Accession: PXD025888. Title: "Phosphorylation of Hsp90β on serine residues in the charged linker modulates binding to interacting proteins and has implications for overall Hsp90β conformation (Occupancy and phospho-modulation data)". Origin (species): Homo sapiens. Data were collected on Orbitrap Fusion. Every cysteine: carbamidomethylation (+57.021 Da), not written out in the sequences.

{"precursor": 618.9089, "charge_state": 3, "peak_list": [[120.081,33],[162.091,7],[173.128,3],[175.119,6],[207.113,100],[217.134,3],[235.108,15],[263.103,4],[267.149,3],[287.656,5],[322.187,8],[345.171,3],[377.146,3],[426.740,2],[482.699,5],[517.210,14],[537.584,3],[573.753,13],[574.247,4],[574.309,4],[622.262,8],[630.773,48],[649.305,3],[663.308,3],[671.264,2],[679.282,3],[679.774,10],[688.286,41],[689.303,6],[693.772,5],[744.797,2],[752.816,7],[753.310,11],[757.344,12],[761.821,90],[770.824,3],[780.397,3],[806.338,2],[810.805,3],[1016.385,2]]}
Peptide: SFFDNIS(ph)CDDNRER - near certain, 99%
PTMs: phosphorylation on S7
Theoretical neutral mass: 1853.7040 Da
Mass error: +0.5 ppm
Cleavages seen: 5 of 13
Order not fixed by the main ion series: S1-F2, F3-S7, C8-D9, N11-E13
Labelled peaks:
120.081	F immonium
175.119	y(1)
207.113	a(2)
235.108	b(2)
263.103	int FD
287.656	y(4)^2
345.171	y(5)^2
377.146	int FDN
482.699	y(7)^2
517.210	y(8)-98^2
573.753	y(9)-98^2
574.247	y(9)-98^2 isotope
574.309	y(4)
630.773	y(10)-98^2
688.286	y(11)-98^2
761.821	y(12)-98^2
810.805	y(12)^2